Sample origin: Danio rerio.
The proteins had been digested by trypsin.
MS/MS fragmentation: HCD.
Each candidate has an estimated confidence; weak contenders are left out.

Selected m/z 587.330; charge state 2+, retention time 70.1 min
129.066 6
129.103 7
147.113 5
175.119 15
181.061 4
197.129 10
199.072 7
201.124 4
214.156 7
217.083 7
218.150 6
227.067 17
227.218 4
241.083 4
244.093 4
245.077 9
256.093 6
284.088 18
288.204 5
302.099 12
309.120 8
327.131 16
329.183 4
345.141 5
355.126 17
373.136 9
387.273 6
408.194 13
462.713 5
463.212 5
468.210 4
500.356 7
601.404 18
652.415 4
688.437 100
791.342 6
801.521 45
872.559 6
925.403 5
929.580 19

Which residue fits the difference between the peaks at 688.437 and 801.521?
The gap equals 113.084 and corresponds to leucine or isoleucine (L/I), which has a residue mass of 113.084.

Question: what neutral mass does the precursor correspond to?
It is 1172.645 Da, since (m/z − 1.00728) × 2 gives that value.

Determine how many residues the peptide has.
Peptide length = 11 residues.

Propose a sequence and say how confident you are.
EDGAISTLVIR (near certain, 99%)

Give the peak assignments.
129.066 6 int. GA
129.103 7 none
147.113 5 none
175.119 15 y1
181.061 4 none
197.129 10 none
199.072 7 none
201.124 4 int. IS
214.156 7 none
217.083 7 a2
218.150 6 none
227.067 17 b2-H2O
227.218 4 none
241.083 4 none
244.093 4 int. DGA
245.077 9 b2
256.093 6 none
284.088 18 b3-H2O
288.204 5 y2
302.099 12 b3
309.120 8 none
327.131 16 none
329.183 4 int. GAIS
345.141 5 a4
355.126 17 b4-H2O
373.136 9 b4
387.273 6 y3
408.194 13 none
462.713 5 none
463.212 5 none
468.210 4 b5-H2O
500.356 7 y4
601.404 18 y5
652.415 4 none
688.437 100 y6
791.342 6 none
801.521 45 y7
872.559 6 y8
925.403 5 none
929.580 19 y9

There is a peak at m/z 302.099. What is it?
At m/z 302.099 the ion is b3, which denotes the first 3 residues (EDG), charge 1+.